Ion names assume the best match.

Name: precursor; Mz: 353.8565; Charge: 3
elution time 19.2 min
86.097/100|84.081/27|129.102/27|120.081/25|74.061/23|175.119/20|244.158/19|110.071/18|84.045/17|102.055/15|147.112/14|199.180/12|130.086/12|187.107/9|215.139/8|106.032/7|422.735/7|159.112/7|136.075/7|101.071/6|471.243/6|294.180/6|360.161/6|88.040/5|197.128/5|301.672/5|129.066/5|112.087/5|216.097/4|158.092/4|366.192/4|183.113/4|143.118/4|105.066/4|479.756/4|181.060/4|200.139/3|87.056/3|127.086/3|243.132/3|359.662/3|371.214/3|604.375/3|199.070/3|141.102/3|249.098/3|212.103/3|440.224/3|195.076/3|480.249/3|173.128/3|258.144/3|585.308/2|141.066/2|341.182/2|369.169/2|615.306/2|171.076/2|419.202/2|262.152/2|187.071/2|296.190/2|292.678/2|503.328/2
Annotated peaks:
175.119: y1 +R
244.158: y4++ +VGR
301.672: y5++ +D
366.192: y6++ +E
422.735: y7++ +L
479.756: y8++ +N
216.097: b2 +TN
158.092: y1-NH3
371.214: y3-NH3
585.308: y5-NH3
471.243: y8-NH3++
199.070: b2-NH3
74.061: a1
84.045: immonium E-H2O
86.097: immonium L/I
87.056: immonium N
88.040: immonium D
102.055: immonium E
112.087: immonium R-NH3
Peptide candidates:
* TNLEDVGRR (confident)
Theoretical neutral mass: 1058.5469 Da | Precursor mass error: +0.8 ppm | Matched intensity: 47% | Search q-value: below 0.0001 | Protein match: Elongation factor Ts, mitochondrial (TSFM, P43897) | Location: 247-255 | Protein's organism: Homo sapiens | Order not shown by the fragments: V6-R8

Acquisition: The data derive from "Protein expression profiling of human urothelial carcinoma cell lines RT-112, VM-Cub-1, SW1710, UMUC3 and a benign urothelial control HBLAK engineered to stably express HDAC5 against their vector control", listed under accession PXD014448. The sample originates from Homo sapiens. The study examines how stable lentiviral overexpression of HDAC5 changes the proteome of four urothelial carcinoma cell lines (RT112, VM-Cub-1, SW1710, UM-UC-3), each compared with its vector-only control. A benign immortalized urothelial cell line (HBLAK) with vector only was included as a non-cancerous reference. Cells lysed in urea/thiourea/CHAPS buffer, proteins stacked in acrylamide gel, in-gel trypsin digestion; label-free LC-MS on Ultimate 3000 RSLC with 2 h gradient and Q Exactive Plus, data-dependent top10; MaxQuant LFQ. The peptides come from proteins digested with trypsin. Fragmentation: HCD.